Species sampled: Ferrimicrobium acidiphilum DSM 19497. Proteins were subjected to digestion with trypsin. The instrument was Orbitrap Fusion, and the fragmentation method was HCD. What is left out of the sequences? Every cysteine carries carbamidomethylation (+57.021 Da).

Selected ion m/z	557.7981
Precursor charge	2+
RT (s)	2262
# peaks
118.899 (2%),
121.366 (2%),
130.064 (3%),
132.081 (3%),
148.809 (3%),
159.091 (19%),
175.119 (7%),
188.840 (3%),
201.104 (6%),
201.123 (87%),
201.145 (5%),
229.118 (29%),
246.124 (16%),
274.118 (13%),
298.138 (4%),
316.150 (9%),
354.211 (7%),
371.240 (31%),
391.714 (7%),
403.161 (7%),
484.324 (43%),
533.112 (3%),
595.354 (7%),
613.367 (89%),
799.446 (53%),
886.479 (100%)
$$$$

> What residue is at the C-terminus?
Arginine, written R.

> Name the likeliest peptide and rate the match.
DLSWELPVR (99%)

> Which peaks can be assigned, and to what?
ion	m/z
imm. W	159.091
y1	175.119
a2	201.123
b2	229.118
int. SW-CO	246.124
int. SW	274.118
b3-H2O	298.138
b3	316.150
y3-NH3	354.211
y3	371.240
y6-NH3++	391.714
int. SWE	403.161
y4	484.324
y5-H2O	595.354
y5	613.367
y6	799.446
y7	886.479

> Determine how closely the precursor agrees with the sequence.
The theoretical value, m/z 557.7982, yields a relative error of -0.2 ppm.

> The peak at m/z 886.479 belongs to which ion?
It is y7 at m/z 886.479: the last 7 residues (SWELPVR), charge 1+.

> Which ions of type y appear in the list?
y1, y3, y4, y5, y6 and y7.

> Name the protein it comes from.
FeS cluster assembly protein SufD (sufD, A0A0D8FYZ7), residues 7 to 15.